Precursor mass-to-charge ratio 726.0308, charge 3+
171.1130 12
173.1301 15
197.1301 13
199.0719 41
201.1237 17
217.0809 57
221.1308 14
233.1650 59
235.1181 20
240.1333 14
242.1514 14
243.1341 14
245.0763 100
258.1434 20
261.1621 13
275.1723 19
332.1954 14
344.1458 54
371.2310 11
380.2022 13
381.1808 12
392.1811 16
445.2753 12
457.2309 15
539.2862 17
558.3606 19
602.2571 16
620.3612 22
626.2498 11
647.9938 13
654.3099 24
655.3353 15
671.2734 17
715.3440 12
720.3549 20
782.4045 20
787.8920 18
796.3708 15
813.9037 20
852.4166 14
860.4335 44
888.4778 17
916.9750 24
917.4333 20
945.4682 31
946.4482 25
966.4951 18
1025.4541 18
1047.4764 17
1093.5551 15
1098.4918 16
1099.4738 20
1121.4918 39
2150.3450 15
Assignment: DEVIKELQEFYKDTYQK
Probability correct: 99%
Could also be: nothing close
Molecular formula: C99H150N22O33
Cleavages seen: 8 of 16
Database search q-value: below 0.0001
Protein match: CD9 antigen (Cd9, P40240)
Measured neutral mass: 2175.071 Da
Residues whose order the peaks leave open: D1-E2, K5-F10, T14-Y15, Q16-K17
Explained peaks: 275.17 y2, 539.29 y4, 654.31 y5, 782.40 y6, 945.47 y7, 860.43 y13^2+, 916.98 y14^2+, 245.08 b2, 344.15 b3, 457.23 b4, 258.14 y2-NH3, 217.08 a2, 720.35 p-NH3^3+, 242.15 int. LQ, 243.13 int. EL, 371.23 int. IKE

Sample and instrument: The origin of the sample is Mus musculus. Proteolysis: trypsin. The mass spectrometer used was Orbitrap Exploris 480, with HCD as the fragmentation method.